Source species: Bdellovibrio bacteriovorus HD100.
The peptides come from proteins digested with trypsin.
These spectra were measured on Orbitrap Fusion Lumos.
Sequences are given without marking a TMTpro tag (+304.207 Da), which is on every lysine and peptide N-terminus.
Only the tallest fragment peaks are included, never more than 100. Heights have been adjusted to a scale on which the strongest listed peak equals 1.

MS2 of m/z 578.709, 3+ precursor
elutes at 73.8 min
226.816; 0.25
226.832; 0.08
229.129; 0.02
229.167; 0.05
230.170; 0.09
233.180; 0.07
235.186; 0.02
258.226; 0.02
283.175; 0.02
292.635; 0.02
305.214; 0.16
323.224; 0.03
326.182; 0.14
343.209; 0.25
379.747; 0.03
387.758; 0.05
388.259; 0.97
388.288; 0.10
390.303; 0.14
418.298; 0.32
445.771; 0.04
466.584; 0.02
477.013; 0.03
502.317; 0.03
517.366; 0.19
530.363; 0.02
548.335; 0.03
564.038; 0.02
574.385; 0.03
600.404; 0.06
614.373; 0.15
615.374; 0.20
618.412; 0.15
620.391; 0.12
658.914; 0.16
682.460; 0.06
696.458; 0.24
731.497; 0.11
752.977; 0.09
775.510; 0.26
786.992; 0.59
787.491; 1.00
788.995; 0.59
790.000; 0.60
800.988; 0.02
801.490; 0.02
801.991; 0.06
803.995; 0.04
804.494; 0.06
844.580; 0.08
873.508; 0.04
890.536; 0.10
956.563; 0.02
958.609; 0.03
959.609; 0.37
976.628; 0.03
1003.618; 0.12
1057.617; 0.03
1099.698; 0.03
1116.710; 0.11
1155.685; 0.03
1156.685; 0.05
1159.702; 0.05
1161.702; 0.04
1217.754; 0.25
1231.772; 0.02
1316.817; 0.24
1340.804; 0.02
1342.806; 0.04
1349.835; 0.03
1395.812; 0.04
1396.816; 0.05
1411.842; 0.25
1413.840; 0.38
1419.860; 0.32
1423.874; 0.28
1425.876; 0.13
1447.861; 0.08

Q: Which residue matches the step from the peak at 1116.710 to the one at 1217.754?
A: Here the gap is 101.044, a match for threonine (T) with its residue mass of 101.048.

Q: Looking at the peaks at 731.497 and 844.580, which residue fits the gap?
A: Difference 113.083, in line with leucine or isoleucine (L/I) (residue mass 113.084).

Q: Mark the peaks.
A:
ion	m/z
y2-NH3	229.129
tag ion	305.214
y3-NH3	326.182
y3	343.209
y4-NH3²⁺	379.747
y4²⁺	388.259
a1	390.303
b1	418.298
y5²⁺	445.771
y6²⁺	502.317
b2	517.366
KP internal	530.363
DK internal	548.335
b3-H2O	600.404
b3	618.412
y9²⁺	658.914
b7²⁺	696.458
b4	731.497
y4	775.510
b5	844.580
y5-NH3	873.508
y5	890.536
b6	959.609
y6	1003.618
y7	1116.710
y8	1217.754
y9	1316.817

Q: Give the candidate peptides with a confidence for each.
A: {"IVTLLDKPAR": "99%"}

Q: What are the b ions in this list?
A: b1, b2, b3, b4, b5, b6 and b7.